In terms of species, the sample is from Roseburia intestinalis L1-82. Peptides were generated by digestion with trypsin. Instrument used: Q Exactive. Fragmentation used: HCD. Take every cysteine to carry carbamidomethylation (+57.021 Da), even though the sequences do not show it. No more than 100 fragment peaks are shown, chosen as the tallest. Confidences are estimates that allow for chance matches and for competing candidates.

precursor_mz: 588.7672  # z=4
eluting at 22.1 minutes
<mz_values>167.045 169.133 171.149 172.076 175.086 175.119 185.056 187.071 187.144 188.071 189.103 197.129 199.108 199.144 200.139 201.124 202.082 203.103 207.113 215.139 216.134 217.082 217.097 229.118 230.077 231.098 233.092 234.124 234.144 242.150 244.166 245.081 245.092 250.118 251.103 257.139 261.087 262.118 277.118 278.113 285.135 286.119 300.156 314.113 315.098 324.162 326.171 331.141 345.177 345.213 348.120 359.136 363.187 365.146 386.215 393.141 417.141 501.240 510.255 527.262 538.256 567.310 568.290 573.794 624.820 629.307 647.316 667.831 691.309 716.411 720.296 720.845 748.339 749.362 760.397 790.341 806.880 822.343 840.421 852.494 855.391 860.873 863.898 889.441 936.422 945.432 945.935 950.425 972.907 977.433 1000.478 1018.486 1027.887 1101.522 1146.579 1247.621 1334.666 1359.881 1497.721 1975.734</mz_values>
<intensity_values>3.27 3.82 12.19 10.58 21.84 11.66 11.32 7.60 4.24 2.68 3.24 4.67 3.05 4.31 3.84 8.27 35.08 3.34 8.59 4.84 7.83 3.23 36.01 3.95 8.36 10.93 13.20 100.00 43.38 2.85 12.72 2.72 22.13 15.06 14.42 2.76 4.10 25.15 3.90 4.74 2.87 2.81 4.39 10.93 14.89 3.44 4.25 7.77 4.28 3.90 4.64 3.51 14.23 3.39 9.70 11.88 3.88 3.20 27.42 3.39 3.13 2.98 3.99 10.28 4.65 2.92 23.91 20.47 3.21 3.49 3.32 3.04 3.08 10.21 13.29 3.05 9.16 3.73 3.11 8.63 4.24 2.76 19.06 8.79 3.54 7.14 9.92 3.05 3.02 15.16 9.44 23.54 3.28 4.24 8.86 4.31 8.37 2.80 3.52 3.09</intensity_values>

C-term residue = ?
Lysine, symbol K.

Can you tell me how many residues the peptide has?
Peptide length = 19 residues.

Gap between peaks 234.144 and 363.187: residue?
The residue mass of glutamate (E) is 129.043, which matches the gap of 129.043.

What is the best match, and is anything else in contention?
1. NFSNYNDYSTKEELHFESK | very strong, 99%

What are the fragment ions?
234.144 -> y2 | 363.187 -> y3 | 510.255 -> y4 | 647.316 -> y5 | 324.162 -> y5^2 | 760.397 -> y6 | 889.441 -> y7 | 1018.486 -> y8 | 1146.579 -> y9 | 573.794 -> y9^2 | 1247.621 -> y10 | 1334.666 -> y11 | 667.831 -> y11^2 | 1497.721 -> y12 | 749.362 -> y12^2 | 806.880 -> y13^2 | 538.256 -> y13^3 | 863.898 -> y14^2 | 945.432 -> y15^2 | 262.118 -> b2 | 216.134 -> y2-H2O | 345.177 -> y3-H2O | 629.307 -> y5-H2O | 1000.478 -> y8-H2O | 855.391 -> y14-NH3^2 | 936.422 -> y15-H2O^2 | 245.092 -> b2-NH3 | 331.141 -> b3-H2O | 234.124 -> a2 | 202.082 -> internal-SN | 217.082 -> internal-ES | 230.077 -> internal-ND | 233.092 -> internal-YS-H2O | 250.118 -> internal-NY-CO | 251.103 -> internal-YS | 257.139 -> internal-HF-CO | 277.118 -> internal-FE | 278.113 -> internal-NY | 285.135 -> internal-HF | 365.146 -> internal-SNY | 393.141 -> internal-YND | 527.262 -> internal-ELHF | 945.935 -> y15^2 13C

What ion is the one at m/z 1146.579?
What appears at m/z 1146.579 is y9, namely the last 9 residues (KEELHFESK), charge 1+.

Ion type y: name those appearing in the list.
y2, y3, y4, y5, y6, y7, y8, y9, y10, y11, y12, y13, y14 and y15.

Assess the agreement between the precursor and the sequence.
m/z calculated: 588.7658. Resulting error: +2.3 ppm.